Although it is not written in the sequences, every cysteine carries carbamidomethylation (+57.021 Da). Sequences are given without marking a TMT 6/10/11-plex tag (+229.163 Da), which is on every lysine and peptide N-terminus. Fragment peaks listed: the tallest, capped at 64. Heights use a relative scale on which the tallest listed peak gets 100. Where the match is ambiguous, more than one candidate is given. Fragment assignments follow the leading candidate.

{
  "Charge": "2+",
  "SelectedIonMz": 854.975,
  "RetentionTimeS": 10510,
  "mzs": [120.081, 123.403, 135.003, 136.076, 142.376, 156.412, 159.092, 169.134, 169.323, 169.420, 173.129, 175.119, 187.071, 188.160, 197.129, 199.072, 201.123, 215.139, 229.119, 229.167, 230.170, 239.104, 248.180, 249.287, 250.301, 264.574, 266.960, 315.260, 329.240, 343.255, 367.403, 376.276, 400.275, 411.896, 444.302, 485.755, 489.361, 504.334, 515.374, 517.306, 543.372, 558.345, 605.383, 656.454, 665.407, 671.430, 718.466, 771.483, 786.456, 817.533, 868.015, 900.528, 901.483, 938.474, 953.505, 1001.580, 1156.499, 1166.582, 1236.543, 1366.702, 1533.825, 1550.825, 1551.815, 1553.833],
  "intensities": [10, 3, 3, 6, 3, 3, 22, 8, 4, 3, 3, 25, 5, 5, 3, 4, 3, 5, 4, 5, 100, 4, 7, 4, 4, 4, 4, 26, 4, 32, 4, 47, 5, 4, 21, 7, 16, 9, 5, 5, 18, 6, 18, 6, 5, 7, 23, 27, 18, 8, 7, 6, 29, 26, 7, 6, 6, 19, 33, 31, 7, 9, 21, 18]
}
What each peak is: 175.119 is y1; 938.474 is y7; 1166.582 is y9; 1366.702 is y11; 343.255 is b1; 444.302 is b2; 543.372 is b3; 656.454 is b4; 771.483 is b5; 900.528 is b6; 1001.580 is b7; 315.260 is a1; 515.374 is a3; 120.081 is imm. F; 159.092 is imm. W; 230.170 is cleaved tag
Sequence: ITVLDETWTVFR (prob. 0.99)
Mods: only the fixed ones
Elemental formula: C77[13C]4H126N17[15N]O22
Calculated mass: 1707.9399 Da
Taxon: Homo sapiens

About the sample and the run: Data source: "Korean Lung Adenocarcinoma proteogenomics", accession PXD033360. Organism of origin: Homo sapiens. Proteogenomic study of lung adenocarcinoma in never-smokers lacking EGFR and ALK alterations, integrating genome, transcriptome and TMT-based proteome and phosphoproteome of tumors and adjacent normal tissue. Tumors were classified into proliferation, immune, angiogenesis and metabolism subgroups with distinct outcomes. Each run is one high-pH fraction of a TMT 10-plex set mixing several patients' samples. Conditions of this sample: material: lung tissue; clinical group: never-smoker lung adenocarcinoma without EGFR or ALK alteration; extract: tryptic peptides, high-pH reversed-phase fraction, global proteome; fraction: 16. Proteins were subjected to digestion with trypsin. The instrument in this experiment was Q Exactive; ions were fragmented by HCD.